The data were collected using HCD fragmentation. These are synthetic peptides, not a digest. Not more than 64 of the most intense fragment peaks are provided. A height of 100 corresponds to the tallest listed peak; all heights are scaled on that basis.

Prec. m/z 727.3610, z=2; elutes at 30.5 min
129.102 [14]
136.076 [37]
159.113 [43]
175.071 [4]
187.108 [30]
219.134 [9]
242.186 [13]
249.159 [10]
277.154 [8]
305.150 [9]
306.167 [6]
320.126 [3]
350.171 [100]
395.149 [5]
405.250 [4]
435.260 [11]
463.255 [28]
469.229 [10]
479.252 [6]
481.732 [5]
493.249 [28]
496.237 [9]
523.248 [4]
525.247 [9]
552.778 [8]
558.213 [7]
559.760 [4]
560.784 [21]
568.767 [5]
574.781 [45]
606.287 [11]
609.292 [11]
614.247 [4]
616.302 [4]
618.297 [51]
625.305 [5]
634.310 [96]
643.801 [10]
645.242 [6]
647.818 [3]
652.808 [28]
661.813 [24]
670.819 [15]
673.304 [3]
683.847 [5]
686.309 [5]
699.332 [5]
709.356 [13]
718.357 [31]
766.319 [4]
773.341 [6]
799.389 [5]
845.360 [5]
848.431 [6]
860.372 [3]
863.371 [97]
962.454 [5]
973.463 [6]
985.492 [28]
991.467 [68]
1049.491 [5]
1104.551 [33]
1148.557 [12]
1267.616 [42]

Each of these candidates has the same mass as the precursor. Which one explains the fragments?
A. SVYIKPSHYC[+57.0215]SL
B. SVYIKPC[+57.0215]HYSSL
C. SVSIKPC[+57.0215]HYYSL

Chosen: B (SVYIKPC[+57.0215]HYSSL). b and y ions that find a matching peak: 15 for A, 23 for B and 7 for C.

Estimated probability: 0.99
Peak annotations: immonium Y 136.076, a2 159.113, internal SS 175.071, b2 187.108, y2 219.134, internal IK 242.186, internal YI-28 249.159, internal YI 277.154, y3 306.167, b3 350.171, internal PC[+57.0215]H 395.149, internal YIK 405.250, a4 435.260, b4 463.255, y4 469.229, b8^2 493.249, y8^2 496.237, internal KPC[+57.0215]H 523.248, y9^2 552.778, internal PC[+57.0215]HY 558.213, b9^2 574.781, y5 606.287, b10-18^2 609.292, b10^2 618.297, y10-18^2 625.305, y10^2 634.310, internal PC[+57.0215]HYS 645.242, b11-18^2 652.808, b11^2 661.813, y11^2 683.847, precursor-18^2 718.357, y6 766.319, y7-18 845.360, b7 848.431, y7 863.371, y8-18 973.463, b8 985.492, y8 991.467, y9 1104.551, b9 1148.557, y10 1267.616